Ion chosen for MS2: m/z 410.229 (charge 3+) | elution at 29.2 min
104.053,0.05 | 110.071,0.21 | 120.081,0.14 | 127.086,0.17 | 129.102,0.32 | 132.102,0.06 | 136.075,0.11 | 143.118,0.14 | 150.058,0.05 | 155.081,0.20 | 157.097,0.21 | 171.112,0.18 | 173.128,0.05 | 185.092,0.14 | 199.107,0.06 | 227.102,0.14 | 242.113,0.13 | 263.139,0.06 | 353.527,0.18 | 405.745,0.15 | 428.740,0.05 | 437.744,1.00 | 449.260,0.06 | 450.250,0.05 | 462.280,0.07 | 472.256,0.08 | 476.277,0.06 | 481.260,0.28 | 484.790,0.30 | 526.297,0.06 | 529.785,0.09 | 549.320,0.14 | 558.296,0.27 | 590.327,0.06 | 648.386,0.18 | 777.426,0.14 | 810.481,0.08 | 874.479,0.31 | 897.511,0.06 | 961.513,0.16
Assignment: IGPSPEVVRKM[Oxidation]
Est. probability: 99%
PTMs: oxidation on M11
Elemental formula: C53H93N15O16S
Theoretical neutral mass: 1227.6645 Da
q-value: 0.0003
Protein: Pyruvate carboxylase, mitochondrial (PC, P11498)
Precursor neutral mass: 1227.665 Da
Stretches of unproven order: R9-M11
Assignments: 450.250 -> y3, 549.320 -> y4, 648.386 -> y5, 777.426 -> y6, 874.479 -> y7, 437.744 -> y7++, 961.513 -> y8, 481.260 -> y8++, 529.785 -> y9++, 353.527 -> y9+++, 558.296 -> y10++, 171.112 -> b2, 810.481 -> y7-CH4SO, 405.745 -> y7-CH4SO++, 428.740 -> y7-H2O++, 897.511 -> y8-CH4SO, 449.260 -> y8-CH4SO++, 472.256 -> y8-H2O++, 526.297 -> y10-CH4SO++, 143.118 -> a2, 127.086 -> int(GP-CO), 155.081 -> int(GP), 157.097 -> int(PS-CO), 185.092 -> int(PS), 199.107 -> int(PE-CO), 227.102 -> int(PE), 242.113 -> int(GPS), 104.053 -> imm(M)

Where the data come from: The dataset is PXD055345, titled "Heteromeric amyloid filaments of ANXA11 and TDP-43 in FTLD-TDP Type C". Sample: Homo sapiens. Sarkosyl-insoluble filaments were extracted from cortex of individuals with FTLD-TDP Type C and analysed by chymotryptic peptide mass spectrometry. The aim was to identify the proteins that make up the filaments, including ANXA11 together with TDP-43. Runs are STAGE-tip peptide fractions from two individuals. The sample: material: prefrontal cortex, sarkosyl-insoluble filament extract; clinical group: FTLD-TDP type C; extract: sarkosyl-insoluble, chymotrypsin digest; fraction: 3. The enzyme used for digestion was chymotrypsin. Fragmentation was carried out by HCD, with Q Exactive Plus as the instrument.